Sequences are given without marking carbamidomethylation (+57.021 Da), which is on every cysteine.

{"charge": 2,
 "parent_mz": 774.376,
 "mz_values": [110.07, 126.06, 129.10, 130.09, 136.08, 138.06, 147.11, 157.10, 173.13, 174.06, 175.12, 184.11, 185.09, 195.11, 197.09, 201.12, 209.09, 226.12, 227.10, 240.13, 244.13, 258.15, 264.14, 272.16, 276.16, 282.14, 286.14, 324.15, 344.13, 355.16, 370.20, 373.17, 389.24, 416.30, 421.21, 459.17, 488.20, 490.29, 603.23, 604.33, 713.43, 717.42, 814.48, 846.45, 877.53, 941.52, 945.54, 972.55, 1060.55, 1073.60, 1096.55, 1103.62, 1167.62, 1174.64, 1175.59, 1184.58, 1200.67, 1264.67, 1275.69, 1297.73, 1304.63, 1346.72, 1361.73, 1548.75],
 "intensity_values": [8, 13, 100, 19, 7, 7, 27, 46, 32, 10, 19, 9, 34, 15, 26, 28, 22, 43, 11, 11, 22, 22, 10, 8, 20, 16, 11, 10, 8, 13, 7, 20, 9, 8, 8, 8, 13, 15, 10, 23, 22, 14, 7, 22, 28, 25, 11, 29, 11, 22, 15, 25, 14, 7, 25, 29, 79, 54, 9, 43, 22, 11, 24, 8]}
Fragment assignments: y1 +K = 147.11 | y2 +E = 276.16 | y3 +L = 389.24 | y4 +T = 490.29 | y5 +N = 604.33 | y6 +I = 717.42 | y7 +E = 846.45 | y9 +DV = 1060.55 | y10 +D = 1175.59 | y11 +E = 1304.63 | b2 +DK = 244.13 | b3 +E = 373.17 | b4 +D = 488.20 | b5 +D = 603.23 | y1-H2O = 129.10 | y1-NH3 = 130.09 | y2-H2O = 258.15 | b2-H2O = 226.12 | b2-NH3 = 227.10 | b3-H2O = 355.16 | int EDDV = 459.17
Possible identities: {"DKEDDVEINTLEK": 0.99}
Modified residues: none | Chemical formula: C64H106N16O28 | Monoisotopic mass: 1546.7362 Da | Explained intensity: 36% | Bonds covered: 11 of 12 | Neutral mass: 1546.737 Da | Order taken from the database: D1-K2

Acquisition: Species in the dataset: Spodoptera frugiperda and Trichoplusia ni. Sample conditions: strain: Sf21; material: cells; extract: tryptic peptides, high pH reversed-phase prefractionated; method: MaxQuant Andromeda peak list, HCD FTMS. Digestion of the proteins employed trypsin. Fragment peaks have been charge-reduced to 1+ wherever their charge could be determined.